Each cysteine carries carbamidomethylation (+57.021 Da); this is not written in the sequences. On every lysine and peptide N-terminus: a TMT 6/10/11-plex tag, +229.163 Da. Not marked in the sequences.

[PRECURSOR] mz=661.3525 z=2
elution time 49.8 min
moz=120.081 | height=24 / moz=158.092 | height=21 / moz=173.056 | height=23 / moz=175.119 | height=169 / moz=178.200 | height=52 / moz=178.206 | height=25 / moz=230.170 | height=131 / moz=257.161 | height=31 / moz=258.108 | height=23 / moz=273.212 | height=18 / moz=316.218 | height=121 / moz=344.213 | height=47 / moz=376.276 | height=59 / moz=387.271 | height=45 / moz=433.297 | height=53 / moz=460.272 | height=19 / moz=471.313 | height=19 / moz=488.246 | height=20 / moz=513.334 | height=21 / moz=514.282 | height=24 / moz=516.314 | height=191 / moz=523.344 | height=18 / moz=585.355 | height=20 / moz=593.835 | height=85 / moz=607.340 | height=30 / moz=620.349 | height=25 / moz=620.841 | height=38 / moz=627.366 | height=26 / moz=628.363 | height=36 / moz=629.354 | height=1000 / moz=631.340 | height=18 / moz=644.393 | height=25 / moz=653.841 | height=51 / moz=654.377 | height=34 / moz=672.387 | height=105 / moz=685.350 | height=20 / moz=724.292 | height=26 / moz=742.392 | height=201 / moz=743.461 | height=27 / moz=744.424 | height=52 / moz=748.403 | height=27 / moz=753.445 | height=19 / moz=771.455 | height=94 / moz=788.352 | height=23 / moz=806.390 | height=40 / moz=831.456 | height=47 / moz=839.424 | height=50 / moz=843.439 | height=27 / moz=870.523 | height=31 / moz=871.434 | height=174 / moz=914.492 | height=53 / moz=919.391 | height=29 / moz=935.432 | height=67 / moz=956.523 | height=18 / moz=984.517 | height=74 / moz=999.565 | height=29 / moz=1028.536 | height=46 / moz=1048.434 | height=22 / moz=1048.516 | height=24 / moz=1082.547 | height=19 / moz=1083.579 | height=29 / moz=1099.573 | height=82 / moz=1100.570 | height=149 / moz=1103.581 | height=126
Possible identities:
1. NM(+15.99)SLDEIVR	0.99
PTMs: oxidation on M2; Molecular formula: C52[13C]4H97N14[15N]O19S; Mass error: -0.4 ppm; Intensity explained: 61%; Bond coverage: 8 of 8; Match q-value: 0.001; Protein match: Carbamoyl-phosphate synthase [ammonia], mitochondrial (Cps1, Q8C196); Protein positions: 861-869; Taxon: Mus musculus; Measured neutral mass: 1320.690 Da; Residues whose order the peaks leave open: none
Peak annotations:
  629.354 p-CH4SO^2
  742.392 b(5)-CH4SO
  516.314 y(4)
  871.434 b(6)-CH4SO
  175.119 y(1)
  230.170 whole tag
  316.218 a(1)
  984.517 b(7)-CH4SO
  935.432 b(6)
  914.492 y(8)-CH4SO
  744.424 y(6)
  831.456 y(7)
  344.213 b(1)
  387.271 y(3)
  806.390 b(5)
  257.161 y(2)-NH3
  1083.579 b(8)-CH4SO
  627.366 b(4)-CH4SO
  514.282 b(3)-CH4SO
  1048.516 b(7)
  158.092 y(1)-NH3
  631.340 y(5)

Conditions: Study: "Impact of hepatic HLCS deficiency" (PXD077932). The biological source of the sample is Mus musculus. Sample details: run type: fraction series; material: liver; genotype: Hlcs floxed; time: 24 h fasted; tmt mix: eGFP-injected control and iCre-injected Hlcs liver knockout; fraction: 20. Protein cleavage by trypsin. Instrument: Orbitrap Fusion Lumos (fragmentation by HCD).